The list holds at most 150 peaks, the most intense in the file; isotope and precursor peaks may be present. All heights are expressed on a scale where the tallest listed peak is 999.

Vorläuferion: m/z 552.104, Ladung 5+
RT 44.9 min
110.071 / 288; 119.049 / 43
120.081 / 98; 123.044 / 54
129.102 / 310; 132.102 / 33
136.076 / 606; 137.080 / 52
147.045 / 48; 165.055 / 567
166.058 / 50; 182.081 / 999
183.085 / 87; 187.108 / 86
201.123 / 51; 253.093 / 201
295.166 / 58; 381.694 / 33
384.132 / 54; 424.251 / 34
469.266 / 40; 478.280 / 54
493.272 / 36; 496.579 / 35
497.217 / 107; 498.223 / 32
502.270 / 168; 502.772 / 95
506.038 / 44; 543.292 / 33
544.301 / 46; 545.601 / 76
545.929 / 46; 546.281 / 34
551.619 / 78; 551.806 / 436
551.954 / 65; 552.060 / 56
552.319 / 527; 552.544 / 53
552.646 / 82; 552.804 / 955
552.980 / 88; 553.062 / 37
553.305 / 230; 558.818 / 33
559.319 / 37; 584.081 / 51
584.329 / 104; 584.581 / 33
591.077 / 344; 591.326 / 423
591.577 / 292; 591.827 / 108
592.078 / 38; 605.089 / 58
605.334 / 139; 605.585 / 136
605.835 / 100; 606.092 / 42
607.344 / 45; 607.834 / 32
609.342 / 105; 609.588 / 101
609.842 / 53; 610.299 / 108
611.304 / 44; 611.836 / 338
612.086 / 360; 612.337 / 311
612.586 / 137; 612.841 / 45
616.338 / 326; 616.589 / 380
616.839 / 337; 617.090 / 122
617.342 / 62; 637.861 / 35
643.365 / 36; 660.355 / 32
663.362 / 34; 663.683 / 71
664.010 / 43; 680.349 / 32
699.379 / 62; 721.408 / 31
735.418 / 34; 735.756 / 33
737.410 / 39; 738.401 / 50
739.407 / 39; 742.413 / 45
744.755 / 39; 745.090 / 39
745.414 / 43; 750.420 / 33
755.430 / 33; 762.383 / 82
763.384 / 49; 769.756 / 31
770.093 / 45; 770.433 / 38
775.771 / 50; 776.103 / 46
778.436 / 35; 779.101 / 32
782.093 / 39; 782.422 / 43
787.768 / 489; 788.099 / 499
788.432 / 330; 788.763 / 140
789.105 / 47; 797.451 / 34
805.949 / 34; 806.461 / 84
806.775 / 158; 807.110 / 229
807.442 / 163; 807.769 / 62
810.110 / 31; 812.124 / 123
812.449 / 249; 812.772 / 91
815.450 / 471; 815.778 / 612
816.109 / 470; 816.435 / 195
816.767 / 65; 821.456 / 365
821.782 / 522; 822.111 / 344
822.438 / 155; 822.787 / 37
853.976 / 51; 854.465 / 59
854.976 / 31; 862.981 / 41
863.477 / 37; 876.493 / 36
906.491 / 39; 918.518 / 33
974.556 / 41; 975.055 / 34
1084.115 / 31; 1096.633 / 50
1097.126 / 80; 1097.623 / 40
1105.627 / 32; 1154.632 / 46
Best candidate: HDMILKNIEKIKRPRSSNAETLY
Match confidence: fairly high, 90%
PTMs: none | Formula: C120H202N36O36S | Matched intensity: 27% | Protein match: Proteasome activator complex subunit 3 (PSME3, P61289) | Location: 232-254 | Measured neutral mass: 2755.484 Da | Order taken from the database: H1-D2, N7-K10, I11-A19
Assigned peaks:
mz,ion
182.081,y1
295.166,y2
253.093,b2
384.132,b3
497.217,b4
610.299,b5
738.401,b6
611.836,b10²⁺
744.755,b19³⁺
787.768,b20³⁺
821.456,b21³⁺
110.071,imm. H
136.076,imm. Y
137.080,imm. Y iso1
183.085,y1 iso1
498.223,b4 iso1
611.304,b5 iso1
612.337,b10²⁺ iso1
612.841,b10²⁺ iso2
739.407,b6 iso1
745.090,b19³⁺ iso1
788.099,b20³⁺ iso1
788.432,b20³⁺ iso2
788.763,b20³⁺ iso3

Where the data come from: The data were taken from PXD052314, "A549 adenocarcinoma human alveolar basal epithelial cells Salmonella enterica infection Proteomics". The study covers Escherichia coli and Homo sapiens. Experimental condition: strain: A549; material: cells. The peptides went into the measurement without being digested by a protease. Tandem mass spectra were obtained on Orbitrap Exploris 480 by means of HCD fragmentation.